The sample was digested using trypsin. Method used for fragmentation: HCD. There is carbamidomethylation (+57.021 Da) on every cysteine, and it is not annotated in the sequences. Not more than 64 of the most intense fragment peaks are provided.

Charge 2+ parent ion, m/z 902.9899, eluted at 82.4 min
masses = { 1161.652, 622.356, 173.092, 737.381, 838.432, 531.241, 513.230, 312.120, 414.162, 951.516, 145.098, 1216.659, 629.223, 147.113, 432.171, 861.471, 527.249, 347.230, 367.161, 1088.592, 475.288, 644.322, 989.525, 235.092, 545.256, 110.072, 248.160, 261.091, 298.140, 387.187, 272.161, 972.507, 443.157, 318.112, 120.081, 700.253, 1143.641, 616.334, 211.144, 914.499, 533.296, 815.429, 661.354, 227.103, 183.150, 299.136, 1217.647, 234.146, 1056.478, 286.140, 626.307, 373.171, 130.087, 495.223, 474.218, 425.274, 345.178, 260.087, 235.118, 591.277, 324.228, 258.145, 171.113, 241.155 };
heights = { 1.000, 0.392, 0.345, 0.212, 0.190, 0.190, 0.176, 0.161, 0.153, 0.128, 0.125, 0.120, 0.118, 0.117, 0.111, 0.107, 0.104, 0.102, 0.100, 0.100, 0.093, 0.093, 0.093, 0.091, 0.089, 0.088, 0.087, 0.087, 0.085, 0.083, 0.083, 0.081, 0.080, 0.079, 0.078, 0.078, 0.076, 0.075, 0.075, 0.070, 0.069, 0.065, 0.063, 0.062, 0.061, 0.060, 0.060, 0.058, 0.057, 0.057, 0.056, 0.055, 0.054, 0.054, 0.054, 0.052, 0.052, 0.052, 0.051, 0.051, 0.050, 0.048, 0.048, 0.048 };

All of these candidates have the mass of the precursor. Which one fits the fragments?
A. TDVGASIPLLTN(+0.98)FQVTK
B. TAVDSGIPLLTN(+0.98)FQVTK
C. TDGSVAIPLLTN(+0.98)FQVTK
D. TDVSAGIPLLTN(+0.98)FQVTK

B
The b and y ions that match come to 12 for A, 15 for B, 11 for C and 12 for D.

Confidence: almost certain
Matched peaks: F immonium at 120.081, y1-17 at 130.087, a2 at 145.098, y1 at 147.113, int. AV at 171.113, b2 at 173.092, int. IP-28 at 183.150, int. IP at 211.144, y2 at 248.160, int. SGI at 258.145, int. DSG at 260.087, b3 at 272.161, int. AVD at 286.140, int. IPL at 324.228, y3 at 347.230, int. AVDS at 373.171, b4 at 387.187, int. PLLT at 425.274, b5 at 474.218, y4 at 475.288, b6-18 at 513.230, b6 at 531.241, a7 at 616.334, y5 at 622.356, b7 at 644.322, y6 at 737.381, y7 at 838.432, y8 at 951.516, y10-18 at 1143.641, y10 at 1161.652